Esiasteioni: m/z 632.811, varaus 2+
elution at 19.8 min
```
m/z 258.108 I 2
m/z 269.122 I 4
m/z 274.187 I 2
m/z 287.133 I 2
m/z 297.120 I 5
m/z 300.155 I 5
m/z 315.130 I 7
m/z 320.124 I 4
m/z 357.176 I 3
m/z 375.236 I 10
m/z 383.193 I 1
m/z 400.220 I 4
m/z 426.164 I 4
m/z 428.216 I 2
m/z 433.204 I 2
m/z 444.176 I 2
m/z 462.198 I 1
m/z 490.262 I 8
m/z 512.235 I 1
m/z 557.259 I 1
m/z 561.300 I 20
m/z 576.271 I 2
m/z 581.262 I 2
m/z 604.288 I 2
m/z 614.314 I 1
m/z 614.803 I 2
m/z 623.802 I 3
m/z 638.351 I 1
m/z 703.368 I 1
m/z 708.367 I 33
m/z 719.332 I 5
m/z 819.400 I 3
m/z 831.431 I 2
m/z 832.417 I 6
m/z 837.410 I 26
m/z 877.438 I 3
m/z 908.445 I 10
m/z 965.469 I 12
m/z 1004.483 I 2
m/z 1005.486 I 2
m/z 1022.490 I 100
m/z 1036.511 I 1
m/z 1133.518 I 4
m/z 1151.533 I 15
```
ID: LEGGAEFADTVR - 99%
PTMs: none
Elemental formula: C54H85N15O20
Share of listed intensity explained: 84%
Bonds covered: 10 of 11
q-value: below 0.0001
Taxon: Myxococcus xanthus
Measured neutral mass: 1263.607 Da
Residues whose order the peaks leave open: V11-R12
Assigned peaks:
258.108,int(GAE)
274.187,y2
300.155,b3
315.130,int(EGGA)
357.176,b4
375.236,y3
400.220,a5
428.216,b5
490.262,y4
557.259,b6
561.300,y5
576.271,y11++
623.802,precursor-H2O++
708.367,y6
819.400,y7-H2O
837.410,y7
908.445,y8
965.469,y9
1004.483,y10-H2O
1005.486,y10-H2O isotope
1022.490,y10
1133.518,y11-H2O
1151.533,y11

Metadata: This sample is of Myxococcus xanthus DK 1622 origin. Digested with trypsin. Tandem mass spectra were obtained on Orbitrap Exploris 480 by means of HCD fragmentation.